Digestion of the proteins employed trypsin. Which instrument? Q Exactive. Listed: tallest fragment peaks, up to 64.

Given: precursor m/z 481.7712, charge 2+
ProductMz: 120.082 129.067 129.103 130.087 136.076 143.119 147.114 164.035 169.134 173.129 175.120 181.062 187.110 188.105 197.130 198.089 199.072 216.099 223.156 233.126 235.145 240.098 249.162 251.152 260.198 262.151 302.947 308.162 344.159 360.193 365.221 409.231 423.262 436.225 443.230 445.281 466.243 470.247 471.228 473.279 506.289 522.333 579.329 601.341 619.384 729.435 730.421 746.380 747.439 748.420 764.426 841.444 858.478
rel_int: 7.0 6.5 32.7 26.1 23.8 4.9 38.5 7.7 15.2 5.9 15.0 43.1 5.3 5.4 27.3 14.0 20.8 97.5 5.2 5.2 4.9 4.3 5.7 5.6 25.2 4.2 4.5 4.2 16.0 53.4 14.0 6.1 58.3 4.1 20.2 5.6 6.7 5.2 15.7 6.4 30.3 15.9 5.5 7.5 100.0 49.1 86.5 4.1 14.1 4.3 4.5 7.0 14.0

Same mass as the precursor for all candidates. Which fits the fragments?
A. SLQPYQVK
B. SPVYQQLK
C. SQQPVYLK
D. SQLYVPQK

Answer: C (SQQPVYLK). Ion types: b and y; matched: 1 for A, 2 for B, 8 for C and 3 for D.

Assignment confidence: 99%
Identified fragments:
129.103,y1-H2O
130.087,y1-NH3
136.076,imm(Y)
147.114,y1
169.134,int. PV-CO
188.105,a2
197.130,int. PV
198.089,b2-H2O
199.072,b2-NH3
216.099,b2
260.198,y2
344.159,b3
360.193,int. PVY
423.262,y3
473.279,int. PVYL
522.333,y4
619.384,y5
730.421,y6-NH3
747.439,y6
858.478,y7-NH3